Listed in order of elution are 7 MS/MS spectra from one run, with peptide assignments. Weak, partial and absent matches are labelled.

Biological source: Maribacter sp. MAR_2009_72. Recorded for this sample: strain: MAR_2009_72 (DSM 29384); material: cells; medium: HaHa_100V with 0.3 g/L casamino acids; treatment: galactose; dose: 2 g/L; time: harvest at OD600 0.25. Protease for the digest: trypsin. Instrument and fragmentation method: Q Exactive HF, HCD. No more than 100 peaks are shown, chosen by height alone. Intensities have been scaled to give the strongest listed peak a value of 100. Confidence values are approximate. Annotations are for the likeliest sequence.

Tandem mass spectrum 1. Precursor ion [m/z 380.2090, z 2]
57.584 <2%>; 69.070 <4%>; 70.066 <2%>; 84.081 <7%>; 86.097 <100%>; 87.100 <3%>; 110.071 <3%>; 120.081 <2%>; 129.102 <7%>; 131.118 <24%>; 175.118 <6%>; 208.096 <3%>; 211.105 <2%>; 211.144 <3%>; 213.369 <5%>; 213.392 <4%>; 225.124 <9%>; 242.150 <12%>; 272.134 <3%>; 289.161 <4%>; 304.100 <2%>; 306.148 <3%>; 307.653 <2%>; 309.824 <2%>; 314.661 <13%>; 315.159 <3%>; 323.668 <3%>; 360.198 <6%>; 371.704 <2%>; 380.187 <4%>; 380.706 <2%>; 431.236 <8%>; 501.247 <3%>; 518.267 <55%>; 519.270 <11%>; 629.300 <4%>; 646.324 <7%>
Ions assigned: y1 at 175.12; y2 at 289.16; y3 at 360.20; y4 at 431.24; y5 at 518.27; y6 at 646.32; y6++ at 323.67; b2 at 242.15; y2-NH3 at 272.13; y6-NH3 at 629.30; y6-H2O++ at 314.66; b2-NH3 at 225.12; L/I immonium at 86.10; L/I immonium 13C at 87.10; y5 13C at 519.27
Proposed sequence: IQSAANR [99%]
Elemental formula: C30H54N12O11
Measured neutral mass: 758.403 Da

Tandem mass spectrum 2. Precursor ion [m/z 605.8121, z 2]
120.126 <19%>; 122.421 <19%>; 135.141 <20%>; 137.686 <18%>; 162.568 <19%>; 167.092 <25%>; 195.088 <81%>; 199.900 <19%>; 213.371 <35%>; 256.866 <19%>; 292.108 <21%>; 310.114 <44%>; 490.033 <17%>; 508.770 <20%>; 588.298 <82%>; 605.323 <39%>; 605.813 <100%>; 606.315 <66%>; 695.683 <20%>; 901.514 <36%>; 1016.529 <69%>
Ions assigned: y8 at 901.51; y9 at 1016.53; y9++ at 508.77; b2 at 195.09; b3 at 310.11; b3-H2O at 292.11; a2 at 167.09; p++ at 605.81; p++ 13C at 606.32
Proposed sequence: GHDVEARPTTK [60%]
Measured neutral mass: 1209.610 Da

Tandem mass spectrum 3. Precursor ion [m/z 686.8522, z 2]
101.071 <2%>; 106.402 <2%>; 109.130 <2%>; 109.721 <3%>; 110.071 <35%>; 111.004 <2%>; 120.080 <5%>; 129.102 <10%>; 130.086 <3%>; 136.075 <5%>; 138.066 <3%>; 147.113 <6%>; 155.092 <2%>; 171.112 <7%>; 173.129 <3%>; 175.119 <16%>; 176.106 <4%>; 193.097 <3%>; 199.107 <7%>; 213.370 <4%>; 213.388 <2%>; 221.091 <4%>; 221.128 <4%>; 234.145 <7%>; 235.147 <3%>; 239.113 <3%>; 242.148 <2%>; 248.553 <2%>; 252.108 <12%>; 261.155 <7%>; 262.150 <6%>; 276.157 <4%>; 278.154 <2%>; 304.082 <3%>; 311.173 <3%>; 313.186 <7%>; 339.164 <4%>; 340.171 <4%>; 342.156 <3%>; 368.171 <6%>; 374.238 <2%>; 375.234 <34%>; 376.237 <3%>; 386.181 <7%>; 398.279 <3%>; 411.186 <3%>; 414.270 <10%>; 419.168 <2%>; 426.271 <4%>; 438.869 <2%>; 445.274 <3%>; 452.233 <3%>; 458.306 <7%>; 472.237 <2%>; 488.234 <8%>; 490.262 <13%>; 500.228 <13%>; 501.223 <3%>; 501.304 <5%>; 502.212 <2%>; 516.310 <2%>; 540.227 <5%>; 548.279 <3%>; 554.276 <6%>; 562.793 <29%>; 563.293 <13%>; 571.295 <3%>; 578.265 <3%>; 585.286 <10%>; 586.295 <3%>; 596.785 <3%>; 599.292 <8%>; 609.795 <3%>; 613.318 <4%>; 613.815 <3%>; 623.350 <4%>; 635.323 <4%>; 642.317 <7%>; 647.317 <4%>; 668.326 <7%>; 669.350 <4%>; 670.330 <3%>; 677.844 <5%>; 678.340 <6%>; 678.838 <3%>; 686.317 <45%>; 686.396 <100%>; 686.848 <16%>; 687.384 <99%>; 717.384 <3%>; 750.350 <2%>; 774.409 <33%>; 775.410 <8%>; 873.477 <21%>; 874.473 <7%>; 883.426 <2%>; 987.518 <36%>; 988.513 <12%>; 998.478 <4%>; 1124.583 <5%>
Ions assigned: y1 at 175.12; y2 at 262.15; y3 at 375.23; y4 at 490.26; y6 at 717.38; y7 at 774.41; y8 at 873.48; y9 at 987.52; y10 at 1124.58; y10++ at 562.79; y11++ at 613.32; b3 at 386.18; b4 at 500.23; b5 at 599.29; y10-NH3++ at 554.28; b3-H2O at 368.17; a2 at 221.13; a5 at 571.30; p-H2O++ at 677.84; p-NH3++ at 678.34; p++ at 686.85; TH internal at 239.11; HN internal at 252.11; H immonium at 110.07; F immonium at 120.08; y3 13C at 376.24; y10++ 13C at 563.29; y11++ 13C at 613.82; p-NH3++ 13C at 678.84; y7 13C at 775.41; y8 13C at 874.47; y9 13C at 988.51
Proposed sequence: FTHNVGNIDISR [99%]
Elemental formula: C59H93N19O19
Measured neutral mass: 1371.690 Da

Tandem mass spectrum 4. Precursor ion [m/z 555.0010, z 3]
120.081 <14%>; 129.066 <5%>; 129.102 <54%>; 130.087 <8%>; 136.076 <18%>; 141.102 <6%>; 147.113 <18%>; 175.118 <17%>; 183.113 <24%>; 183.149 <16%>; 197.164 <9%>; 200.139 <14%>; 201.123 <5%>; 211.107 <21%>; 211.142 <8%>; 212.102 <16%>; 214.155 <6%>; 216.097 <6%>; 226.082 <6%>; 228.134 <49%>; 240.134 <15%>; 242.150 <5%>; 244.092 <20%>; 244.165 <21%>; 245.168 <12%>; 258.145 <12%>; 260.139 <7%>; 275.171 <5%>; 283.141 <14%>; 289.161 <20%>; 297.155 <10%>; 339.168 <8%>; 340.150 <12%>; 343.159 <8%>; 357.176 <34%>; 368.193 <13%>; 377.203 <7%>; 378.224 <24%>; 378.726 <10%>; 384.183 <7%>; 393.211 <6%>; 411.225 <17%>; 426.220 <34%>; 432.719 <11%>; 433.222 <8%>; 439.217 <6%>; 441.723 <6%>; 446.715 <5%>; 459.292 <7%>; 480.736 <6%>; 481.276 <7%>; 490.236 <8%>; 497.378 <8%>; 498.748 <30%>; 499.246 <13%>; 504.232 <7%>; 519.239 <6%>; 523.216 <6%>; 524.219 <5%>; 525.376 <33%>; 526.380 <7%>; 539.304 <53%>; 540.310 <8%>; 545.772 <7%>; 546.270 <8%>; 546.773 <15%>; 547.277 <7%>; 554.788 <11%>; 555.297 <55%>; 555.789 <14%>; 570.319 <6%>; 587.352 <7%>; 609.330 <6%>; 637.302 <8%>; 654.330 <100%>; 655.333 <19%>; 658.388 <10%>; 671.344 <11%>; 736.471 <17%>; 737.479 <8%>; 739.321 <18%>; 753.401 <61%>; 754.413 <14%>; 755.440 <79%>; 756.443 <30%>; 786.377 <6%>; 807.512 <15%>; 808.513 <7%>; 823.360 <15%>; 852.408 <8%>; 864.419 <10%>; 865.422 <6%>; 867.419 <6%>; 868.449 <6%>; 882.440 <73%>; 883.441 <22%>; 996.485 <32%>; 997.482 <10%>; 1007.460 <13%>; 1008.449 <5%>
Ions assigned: y1 at 147.11; y2 at 275.17; y4 at 459.29; y5 at 587.35; y6 at 658.39; y7 at 755.44; y7++ at 378.22; b5 at 525.38; b7 at 736.47; b8 at 807.51; y1-H2O at 129.10; y1-NH3 at 130.09; y2-NH3 at 258.15; y5-NH3 at 570.32; a5 at 497.38; y7++ 13C at 378.73; b5 13C at 526.38; b7 13C at 737.48; y7 13C at 756.44; b8 13C at 808.51
Proposed sequence: KIIGIPNATPAQALQK [99%]
Elemental formula: C75H131N21O21
Measured neutral mass: 1661.981 Da

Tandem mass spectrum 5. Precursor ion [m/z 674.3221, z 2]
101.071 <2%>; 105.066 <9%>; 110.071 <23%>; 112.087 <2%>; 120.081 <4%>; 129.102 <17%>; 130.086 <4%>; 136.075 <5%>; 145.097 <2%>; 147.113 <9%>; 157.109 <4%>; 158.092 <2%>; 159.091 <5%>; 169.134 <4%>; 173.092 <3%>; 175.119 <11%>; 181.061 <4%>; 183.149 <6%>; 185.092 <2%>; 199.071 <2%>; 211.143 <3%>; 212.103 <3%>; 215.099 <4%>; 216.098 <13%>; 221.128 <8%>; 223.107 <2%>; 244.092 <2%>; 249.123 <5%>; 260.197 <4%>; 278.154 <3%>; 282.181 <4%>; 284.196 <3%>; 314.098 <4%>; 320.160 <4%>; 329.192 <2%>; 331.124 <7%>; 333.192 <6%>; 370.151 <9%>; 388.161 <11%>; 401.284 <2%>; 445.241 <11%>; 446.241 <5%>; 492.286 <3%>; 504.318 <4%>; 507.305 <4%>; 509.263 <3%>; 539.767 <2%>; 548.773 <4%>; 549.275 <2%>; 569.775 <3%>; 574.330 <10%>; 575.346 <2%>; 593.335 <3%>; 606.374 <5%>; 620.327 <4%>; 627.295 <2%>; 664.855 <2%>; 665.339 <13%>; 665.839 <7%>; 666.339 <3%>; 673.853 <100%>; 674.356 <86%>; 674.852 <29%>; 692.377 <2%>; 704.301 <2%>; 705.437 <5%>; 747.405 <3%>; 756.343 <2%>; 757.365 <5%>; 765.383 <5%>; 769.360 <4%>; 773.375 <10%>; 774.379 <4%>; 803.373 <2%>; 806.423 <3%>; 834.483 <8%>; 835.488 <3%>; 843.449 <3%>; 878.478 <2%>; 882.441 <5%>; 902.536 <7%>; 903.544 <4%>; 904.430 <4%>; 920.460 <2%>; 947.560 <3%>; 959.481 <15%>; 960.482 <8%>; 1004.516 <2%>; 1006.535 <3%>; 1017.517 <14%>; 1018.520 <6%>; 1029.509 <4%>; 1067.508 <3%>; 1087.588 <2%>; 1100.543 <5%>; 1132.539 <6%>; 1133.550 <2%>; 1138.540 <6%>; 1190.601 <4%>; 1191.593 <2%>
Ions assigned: y1 at 147.11; y2 at 260.20; y4 at 492.29; y6 at 806.42; y7 at 920.46; y8 at 1017.52; y8++ at 509.26; y9 at 1132.54; b2 at 216.10; b3 at 331.12; y1-H2O at 129.10; y1-NH3 at 130.09; b2-NH3 at 199.07; b3-NH3 at 314.10; Q immonium at 101.07; W immonium at 159.09; y8 13C at 1018.52; y9 13C at 1133.55
Proposed sequence: SQDPNWQMTLK [99%]
Elemental formula: C58H90N16O19S
Source protein: N-succinylornithine carbamoyltransferase (argF', A0ABY0V040)
Location: 248-258
Measured neutral mass: 1346.630 Da
Probably mixed in: RWMIADQTLGR/2 at m/z 673.85, with y1 at 175.12; y5 at 574.33; b6 at 773.38; y9 at 1004.52; y10 at 1190.60

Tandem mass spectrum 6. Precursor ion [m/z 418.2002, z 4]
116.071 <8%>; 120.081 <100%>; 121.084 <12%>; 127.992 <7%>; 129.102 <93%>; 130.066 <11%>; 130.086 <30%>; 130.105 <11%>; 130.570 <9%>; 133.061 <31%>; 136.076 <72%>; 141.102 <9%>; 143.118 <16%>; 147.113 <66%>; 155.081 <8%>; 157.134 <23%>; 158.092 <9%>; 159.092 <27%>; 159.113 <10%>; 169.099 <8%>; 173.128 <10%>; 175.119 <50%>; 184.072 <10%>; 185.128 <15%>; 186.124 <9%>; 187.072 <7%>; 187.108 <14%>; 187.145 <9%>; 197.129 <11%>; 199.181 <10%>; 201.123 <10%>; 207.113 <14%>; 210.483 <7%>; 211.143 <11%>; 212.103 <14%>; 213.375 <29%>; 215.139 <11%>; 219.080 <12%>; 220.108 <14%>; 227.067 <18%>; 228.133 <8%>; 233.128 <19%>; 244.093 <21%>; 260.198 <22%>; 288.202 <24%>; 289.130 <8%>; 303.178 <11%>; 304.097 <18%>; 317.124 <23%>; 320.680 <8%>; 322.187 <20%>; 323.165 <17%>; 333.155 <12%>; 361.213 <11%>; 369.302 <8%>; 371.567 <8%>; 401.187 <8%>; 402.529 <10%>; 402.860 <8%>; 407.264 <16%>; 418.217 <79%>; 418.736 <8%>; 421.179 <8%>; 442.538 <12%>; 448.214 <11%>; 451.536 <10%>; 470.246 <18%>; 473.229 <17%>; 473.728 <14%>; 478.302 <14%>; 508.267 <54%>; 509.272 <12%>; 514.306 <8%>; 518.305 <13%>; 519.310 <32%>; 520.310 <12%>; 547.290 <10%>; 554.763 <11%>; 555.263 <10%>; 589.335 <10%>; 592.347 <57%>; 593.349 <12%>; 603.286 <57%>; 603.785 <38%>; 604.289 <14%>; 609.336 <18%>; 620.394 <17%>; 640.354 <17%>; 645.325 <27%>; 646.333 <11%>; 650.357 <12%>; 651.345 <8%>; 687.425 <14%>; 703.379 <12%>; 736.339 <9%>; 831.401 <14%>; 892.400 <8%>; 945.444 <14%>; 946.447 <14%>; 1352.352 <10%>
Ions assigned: y1 at 175.12; y2 at 322.19; y3 at 508.27; y4 at 645.33; y4++ at 323.17; y5 at 831.40; y6 at 945.44; y6++ at 473.23; y7++ at 554.76; y8++ at 603.29; y8+++ at 402.53; y9+++ at 448.21; y1-NH3 at 158.09; F immonium at 120.08; Y immonium at 136.08; W immonium at 159.09; F immonium 13C at 121.08; y6++ 13C at 473.73; y3 13C at 509.27; y7++ 13C at 555.26; y8++ 13C at 603.79; y8++ 13C2 at 604.29; y4 13C at 646.33; y6 13C at 946.45
Proposed sequence: NNVHPYNWHWFR [99%]
Elemental formula: C80H100N24O17
Measured neutral mass: 1668.772 Da

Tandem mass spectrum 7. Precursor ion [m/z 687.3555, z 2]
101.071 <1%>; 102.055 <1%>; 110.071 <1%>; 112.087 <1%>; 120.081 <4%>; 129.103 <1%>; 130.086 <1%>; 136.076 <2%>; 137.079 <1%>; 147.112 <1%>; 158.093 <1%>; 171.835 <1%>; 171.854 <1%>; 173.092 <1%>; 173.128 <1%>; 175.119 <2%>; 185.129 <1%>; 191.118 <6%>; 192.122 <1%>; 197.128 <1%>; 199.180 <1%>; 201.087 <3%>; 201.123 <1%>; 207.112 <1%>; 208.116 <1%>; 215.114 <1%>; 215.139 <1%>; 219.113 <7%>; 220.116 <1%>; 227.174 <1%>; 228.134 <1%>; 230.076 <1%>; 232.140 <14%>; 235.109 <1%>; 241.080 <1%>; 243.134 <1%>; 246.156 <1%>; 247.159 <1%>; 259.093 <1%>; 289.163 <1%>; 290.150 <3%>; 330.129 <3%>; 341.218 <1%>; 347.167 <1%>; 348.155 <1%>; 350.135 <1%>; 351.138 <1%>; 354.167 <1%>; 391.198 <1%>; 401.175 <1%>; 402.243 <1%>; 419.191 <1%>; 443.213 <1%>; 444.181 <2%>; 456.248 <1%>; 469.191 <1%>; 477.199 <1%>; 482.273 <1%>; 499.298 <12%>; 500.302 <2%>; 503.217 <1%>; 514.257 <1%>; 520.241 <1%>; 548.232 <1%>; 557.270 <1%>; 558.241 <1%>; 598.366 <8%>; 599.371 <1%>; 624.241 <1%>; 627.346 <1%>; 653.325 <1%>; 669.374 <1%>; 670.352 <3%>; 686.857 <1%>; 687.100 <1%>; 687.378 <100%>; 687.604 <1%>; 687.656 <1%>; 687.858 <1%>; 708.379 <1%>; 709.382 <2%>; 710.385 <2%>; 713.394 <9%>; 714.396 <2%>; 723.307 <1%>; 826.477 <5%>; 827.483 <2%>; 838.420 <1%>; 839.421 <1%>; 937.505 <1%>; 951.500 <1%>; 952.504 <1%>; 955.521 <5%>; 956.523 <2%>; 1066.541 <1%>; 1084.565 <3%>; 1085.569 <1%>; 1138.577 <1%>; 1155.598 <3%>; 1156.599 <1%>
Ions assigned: y1 at 175.12; y2 at 289.16; y3 at 402.24; y4 at 499.30; y5 at 598.37; y6 at 713.39; y7 at 826.48; y8 at 955.52; y9 at 1084.57; y10 at 1155.60; b2 at 219.11; b3 at 290.15; b4 at 419.19; b5 at 548.23; y1-NH3 at 158.09; y4-NH3 at 482.27; y8-H2O at 937.51; y10-NH3 at 1138.58; a2 at 191.12; a4 at 391.20; a5 at 520.24; AE-CO internal at 173.09; VP internal at 197.13; AE internal at 201.09; EI-CO internal at 215.14; LN internal at 228.13; EE-H2O internal at 241.08; EI internal at 243.13; EE internal at 259.09; AEE internal at 330.13; FAE internal at 348.16; AEEI internal at 443.21; FAEE internal at 477.20; E immonium at 102.06; R-NH3 immonium at 112.09; F immonium at 120.08; a2 13C at 192.12; b2 13C at 220.12; y4 13C at 500.30; y5 13C at 599.37; y6 13C at 714.40; y7 13C at 827.48; y8 13C at 956.52; y9 13C at 1085.57; y10 13C at 1156.60
Proposed sequence: AFAEEIDVPLNR [99%]
Elemental formula: C61H96N16O20
Measured neutral mass: 1372.696 Da